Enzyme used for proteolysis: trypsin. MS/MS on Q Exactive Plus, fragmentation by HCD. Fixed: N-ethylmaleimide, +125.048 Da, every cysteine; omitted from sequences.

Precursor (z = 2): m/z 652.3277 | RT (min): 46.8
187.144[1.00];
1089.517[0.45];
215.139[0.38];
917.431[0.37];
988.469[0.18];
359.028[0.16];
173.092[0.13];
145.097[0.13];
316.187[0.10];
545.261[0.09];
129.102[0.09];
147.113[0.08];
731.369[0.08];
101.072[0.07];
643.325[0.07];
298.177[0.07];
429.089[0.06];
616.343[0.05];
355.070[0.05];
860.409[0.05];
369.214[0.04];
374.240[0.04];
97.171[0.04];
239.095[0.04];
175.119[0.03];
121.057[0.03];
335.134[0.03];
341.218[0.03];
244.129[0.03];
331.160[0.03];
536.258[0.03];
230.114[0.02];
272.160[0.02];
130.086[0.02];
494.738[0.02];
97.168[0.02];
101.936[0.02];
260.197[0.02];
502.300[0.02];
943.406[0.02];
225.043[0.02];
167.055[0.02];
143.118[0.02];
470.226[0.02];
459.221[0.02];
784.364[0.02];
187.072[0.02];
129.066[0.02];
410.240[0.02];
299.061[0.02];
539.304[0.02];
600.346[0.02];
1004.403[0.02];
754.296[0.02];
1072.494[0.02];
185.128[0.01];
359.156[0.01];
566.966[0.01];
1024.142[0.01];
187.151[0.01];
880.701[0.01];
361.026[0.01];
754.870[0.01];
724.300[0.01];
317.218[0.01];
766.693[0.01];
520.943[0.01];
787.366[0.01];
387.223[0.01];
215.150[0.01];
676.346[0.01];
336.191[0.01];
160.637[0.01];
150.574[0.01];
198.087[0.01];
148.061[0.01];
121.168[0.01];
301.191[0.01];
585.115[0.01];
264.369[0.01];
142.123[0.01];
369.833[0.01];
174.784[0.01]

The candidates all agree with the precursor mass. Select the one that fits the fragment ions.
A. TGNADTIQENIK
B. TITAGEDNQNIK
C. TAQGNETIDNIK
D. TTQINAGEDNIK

The peptide is TITAGEDNQNIK (B). Matched ions (b and y): 3 for A, 16 for B, 4 for C and 5 for D.

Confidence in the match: 0.99
Fragment ions:
| m/z | ion |
|---|---|
| 187.144 | a2 |
| 1089.517 | y10 |
| 215.139 | b2 |
| 917.431 | y8 |
| 988.469 | y9 |
| 173.092 | internal TA |
| 145.097 | internal TA-28 |
| 316.187 | b3 |
| 545.261 | y10^2+ |
| 129.102 | y1-18 |
| 147.113 | y1 |
| 731.369 | y6 |
| 101.072 | imm Q |
| 643.325 | parent-18^2+ |
| 298.177 | b3-18 |
| 616.343 | y5 |
| 860.409 | y7 |
| 369.214 | b4-18 |
| 374.240 | y3 |
| 536.258 | y10-18^2+ |
| 230.114 | internal TAG |
| 130.086 | y1-17 |
| 494.738 | y9^2+ |
| 260.197 | y2 |
| 502.300 | y4 |
| 459.221 | y8^2+ |
| 187.072 | internal GE |
| 129.066 | internal AG |
| 1072.494 | y10-17 |
| 359.156 | internal TAGE |
| 387.223 | b4 |